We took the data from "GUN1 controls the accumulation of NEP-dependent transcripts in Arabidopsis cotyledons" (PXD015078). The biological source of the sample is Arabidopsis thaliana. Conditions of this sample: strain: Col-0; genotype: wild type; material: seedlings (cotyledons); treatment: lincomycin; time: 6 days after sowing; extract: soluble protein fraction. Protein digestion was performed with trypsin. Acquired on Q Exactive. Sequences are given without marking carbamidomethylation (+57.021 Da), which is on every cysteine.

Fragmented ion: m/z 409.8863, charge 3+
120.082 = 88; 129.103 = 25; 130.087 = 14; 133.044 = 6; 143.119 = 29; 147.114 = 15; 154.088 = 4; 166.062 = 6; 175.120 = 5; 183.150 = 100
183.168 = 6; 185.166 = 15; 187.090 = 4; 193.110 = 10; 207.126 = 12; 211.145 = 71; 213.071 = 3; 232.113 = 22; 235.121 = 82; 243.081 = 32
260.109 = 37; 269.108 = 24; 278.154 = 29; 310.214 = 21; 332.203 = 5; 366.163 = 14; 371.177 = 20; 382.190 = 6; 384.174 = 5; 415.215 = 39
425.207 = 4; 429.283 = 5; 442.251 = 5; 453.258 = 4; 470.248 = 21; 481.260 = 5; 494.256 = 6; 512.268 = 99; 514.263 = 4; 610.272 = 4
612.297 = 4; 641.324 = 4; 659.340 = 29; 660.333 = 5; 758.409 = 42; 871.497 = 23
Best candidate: VCPLVFPHMK (confidence 99%)
Chemical formula: C57H90N14O12S2; Intensity explained: 84%; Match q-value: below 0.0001; Observed mass: 1226.637 Da
Interpreted peaks: 183.15 [PL-28 internal], 512.27 [y4], 120.08 [immonium F], 235.12 [PH internal], 211.15 [PL internal], 758.41 [y6], 415.22 [y3], 260.11 [b2], 278.15 [y2], 659.34 [y5], 129.10 [y1-18], 269.11 [HM internal], 871.50 [y7], 232.11 [a2], 310.21 [PLV internal], 470.25 [b4], 371.18 [CPL internal], 147.11 [y1], 130.09 [y1-17], 366.16 [PHM internal], 207.13 [PH-28 internal], 494.26 [y4-18], 133.04 [immonium C(cam)], 382.19 [FPH internal], 481.26 [VFPH internal], 442.25 [a4]